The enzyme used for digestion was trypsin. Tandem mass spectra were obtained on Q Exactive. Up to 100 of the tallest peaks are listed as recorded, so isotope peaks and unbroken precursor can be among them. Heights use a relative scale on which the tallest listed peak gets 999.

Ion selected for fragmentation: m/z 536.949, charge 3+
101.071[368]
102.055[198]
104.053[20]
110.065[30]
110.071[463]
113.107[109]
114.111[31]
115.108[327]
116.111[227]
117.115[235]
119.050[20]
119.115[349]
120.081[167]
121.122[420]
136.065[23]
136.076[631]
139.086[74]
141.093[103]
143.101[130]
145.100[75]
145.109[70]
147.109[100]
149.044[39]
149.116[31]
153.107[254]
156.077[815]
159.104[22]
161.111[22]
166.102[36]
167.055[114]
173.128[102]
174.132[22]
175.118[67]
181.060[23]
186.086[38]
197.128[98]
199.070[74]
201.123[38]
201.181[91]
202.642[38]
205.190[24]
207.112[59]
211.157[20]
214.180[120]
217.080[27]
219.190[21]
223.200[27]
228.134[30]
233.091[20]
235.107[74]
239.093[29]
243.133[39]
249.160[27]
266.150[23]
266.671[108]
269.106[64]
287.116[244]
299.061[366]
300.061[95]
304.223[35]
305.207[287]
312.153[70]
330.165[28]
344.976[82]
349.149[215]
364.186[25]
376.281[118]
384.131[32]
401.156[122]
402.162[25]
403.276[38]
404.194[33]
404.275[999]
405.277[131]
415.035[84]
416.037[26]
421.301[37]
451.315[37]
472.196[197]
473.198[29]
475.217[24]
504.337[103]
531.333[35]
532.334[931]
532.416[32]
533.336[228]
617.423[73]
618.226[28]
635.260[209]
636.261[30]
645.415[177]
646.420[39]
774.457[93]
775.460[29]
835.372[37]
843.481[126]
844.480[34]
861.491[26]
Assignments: imm Q (101.071) | imm E (102.055) | imm M (104.053) | imm H (110.071) | tag reporter (113.107) | tag reporter (114.111) | tag reporter (115.108) | tag reporter (116.111) | tag reporter (117.115) | tag reporter (119.115) | tag reporter (121.122) | imm Y (136.076) | y1 (156.077) | internal SL-CO (173.128) | internal SL-CO iso1 (174.132) | internal AN (186.086) | internal ES-H2O (199.070) | internal SL (201.123) | internal YA-CO (207.112) | internal ES (217.080) | internal YA (235.107) | internal IE (243.133) | y2-H2O (269.106) | y2 (287.116) | internal IES-H2O (312.153) | internal IES (330.165) | internal YAN (349.149) | internal SLY (364.186) | a1 (376.281) | y3-NH3 (384.131) | y3 (401.156) | y3 iso1 (402.162) | b1 (404.275) | b1 iso1 (405.277) | y4 (472.196) | y4 iso1 (473.198) | a2 (504.337) | b2 (532.334) | b2 iso1 (533.336) | a3 (617.423) | y5-NH3 (618.226) | y5 (635.260) | y5 iso1 (636.261) | b3 (645.415) | b3 iso1 (646.420) | b4 (774.457) | b4 iso1 (775.460) | y7 (835.372) | b5-H2O (843.481) | b5-H2O iso1 (844.480) | b5 (861.491)
Best match: [+304.2054]-VQIESLYANMH - secure, 99%
Modifications: an iTRAQ 8-plex tag on the N-terminus
Formula: C64[13C]7H113N18[15N]O21S
Explained intensity: 74%
Backbone bonds with an ion: 10 of 10
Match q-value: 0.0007
Organism: Ctenopharyngodon idella